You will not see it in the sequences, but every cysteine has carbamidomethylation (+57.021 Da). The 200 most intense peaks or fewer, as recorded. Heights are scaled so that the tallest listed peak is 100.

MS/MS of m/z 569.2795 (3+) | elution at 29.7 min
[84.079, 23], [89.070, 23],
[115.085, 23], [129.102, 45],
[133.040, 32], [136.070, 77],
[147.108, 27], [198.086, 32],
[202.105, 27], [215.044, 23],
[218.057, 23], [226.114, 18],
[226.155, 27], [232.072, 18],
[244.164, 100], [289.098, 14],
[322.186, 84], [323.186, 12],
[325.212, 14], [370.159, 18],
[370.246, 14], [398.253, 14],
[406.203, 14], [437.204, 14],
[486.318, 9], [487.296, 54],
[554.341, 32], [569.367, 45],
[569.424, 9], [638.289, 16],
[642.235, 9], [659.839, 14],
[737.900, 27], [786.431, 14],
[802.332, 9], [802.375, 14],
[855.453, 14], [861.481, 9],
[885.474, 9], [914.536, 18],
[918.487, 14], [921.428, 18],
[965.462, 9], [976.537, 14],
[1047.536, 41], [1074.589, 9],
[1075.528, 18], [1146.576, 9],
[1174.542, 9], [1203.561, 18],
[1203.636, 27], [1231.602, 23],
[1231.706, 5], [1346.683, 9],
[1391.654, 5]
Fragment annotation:
* 147.108 = y1+ +K
* 244.164 = y2+ +P
* 921.428 = y8+
* 659.839 = y12++
* 737.900 = y14++ +GV
* 232.072 = b2+ +AC
* 289.098 = b3+ +G
* 129.102 = y1-H2O+
* 226.155 = y2-H2O+
* 370.159 = b4-H2O+
* 398.253 = int(AGIR)
* 84.079 = imm. K-NH3
Best candidate: ACGVAGIRPGAYCEPK
Match confidence: probable
Mods: only the fixed ones
Explained intensity: 28%
Cleavages seen: 6 of 15
Measured neutral mass: 1704.817 Da

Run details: The proteins underwent trypsin digestion.